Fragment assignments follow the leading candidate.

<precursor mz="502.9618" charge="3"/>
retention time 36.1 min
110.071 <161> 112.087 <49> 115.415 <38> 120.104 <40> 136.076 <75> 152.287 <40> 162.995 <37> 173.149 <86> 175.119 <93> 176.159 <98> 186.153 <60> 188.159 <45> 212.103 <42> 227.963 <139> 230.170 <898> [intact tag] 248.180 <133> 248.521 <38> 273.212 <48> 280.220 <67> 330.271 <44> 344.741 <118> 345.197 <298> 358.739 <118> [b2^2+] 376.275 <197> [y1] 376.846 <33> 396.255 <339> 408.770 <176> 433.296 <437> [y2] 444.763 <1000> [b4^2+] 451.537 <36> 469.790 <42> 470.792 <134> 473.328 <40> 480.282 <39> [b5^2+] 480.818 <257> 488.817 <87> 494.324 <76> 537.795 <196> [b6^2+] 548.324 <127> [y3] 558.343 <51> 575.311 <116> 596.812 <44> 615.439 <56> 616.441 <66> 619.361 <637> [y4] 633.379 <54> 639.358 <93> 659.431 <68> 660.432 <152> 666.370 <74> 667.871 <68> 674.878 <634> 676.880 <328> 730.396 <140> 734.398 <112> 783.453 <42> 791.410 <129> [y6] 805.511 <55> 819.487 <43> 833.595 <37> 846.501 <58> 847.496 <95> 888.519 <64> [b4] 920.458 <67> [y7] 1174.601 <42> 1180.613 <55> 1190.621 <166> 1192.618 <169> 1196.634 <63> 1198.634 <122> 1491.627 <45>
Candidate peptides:
1) [+229.1629]-K[+229.1629]EGN[+0.9840]ADGK[+229.1629] - near certain
Elemental formula: C56[13C]12H114N13[15N]3O21
Precursor error: -1.5 ppm
Intensity explained: 39%
Backbone bonds with an ion: 6 of 7
Precursor neutral mass: 1505.864 Da
Order not fixed by the main ion series: G3-N4

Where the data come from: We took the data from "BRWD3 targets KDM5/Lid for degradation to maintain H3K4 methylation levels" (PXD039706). The material is from Drosophila melanogaster. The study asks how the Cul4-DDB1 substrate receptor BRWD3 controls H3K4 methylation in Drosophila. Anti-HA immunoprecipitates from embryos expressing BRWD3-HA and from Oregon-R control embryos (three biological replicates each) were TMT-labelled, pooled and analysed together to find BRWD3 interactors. The peptides result from digestion with trypsin. Spectra from Orbitrap Fusion, fragmentation method HCD.